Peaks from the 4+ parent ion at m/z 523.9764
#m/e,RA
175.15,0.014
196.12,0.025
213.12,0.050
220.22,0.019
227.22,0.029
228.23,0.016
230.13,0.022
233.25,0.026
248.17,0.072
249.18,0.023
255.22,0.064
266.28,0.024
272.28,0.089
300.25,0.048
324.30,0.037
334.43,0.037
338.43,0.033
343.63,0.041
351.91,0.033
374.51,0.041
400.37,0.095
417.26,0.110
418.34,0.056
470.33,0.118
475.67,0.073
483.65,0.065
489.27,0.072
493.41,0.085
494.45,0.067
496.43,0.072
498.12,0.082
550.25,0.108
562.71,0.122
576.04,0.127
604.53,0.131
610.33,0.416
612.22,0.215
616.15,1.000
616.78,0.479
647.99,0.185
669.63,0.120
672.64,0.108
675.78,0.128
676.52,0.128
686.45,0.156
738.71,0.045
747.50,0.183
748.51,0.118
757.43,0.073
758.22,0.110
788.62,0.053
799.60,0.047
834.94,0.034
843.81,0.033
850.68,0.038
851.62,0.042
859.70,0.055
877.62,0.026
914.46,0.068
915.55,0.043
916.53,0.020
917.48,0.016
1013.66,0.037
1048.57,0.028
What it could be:
- SC[Carbamidomethyl]C[Carbamidomethyl]D[Carbamidomethyl]YSLHVDISEWHK	80%
- [Carbamidomethyl]-SC[Carbamidomethyl]C[Carbamidomethyl]DYSLHVDISEWHK	5%
- other	15%
Positional isomers that this scan does not fully resolve.
Protein: Dihydropyrimidinase-related protein 2 (DPYSL2, Q16555); Position in protein: 131-146; Protein's organism: Homo sapiens
Fragment matches (best match): 230.13 (b2-H2O), 248.17 (b2), 300.25 (y4^2), 400.37 (y6^2), 470.33 (y3), 562.71 (y13^3), 576.04 (y9^2), 610.33 (y14-H2O^3 or y14-NH3^3), 616.15 (y14^3), 647.99 (b10^2), 669.63 (y15^3), 675.78 (y11^2), 686.45 (y5), 757.43 (y12^2), 799.60 (y6), 914.46 (y7), 915.55 (y7 iso1), 1013.66 (y8)

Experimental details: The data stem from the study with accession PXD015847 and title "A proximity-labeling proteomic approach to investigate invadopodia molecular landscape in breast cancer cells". Taxon: Homo sapiens. BioID proximity biotinylation was used to map the in-cell neighbours of the invadopodia protein Tks5 in MDA-MB-231 breast cancer cells seeded on gelatin. Biotinylated proteins captured from cells expressing full-length Tks5-BirA*, PX-domain-deleted Tks5-BirA* (short form, not localized to invadopodia) or BirA* alone were compared by label-free quantification, with biological duplicates each injected three times. Recorded for this sample: strain: MDA-MB-231; material: cells; extract: avidin pulldown of biotinylated proteins. Protease for the digest: trypsin. Instrument of acquisition: LTQ Orbitrap Velos. Fragments were measured at unit resolution, so match them within 0.5 m/z.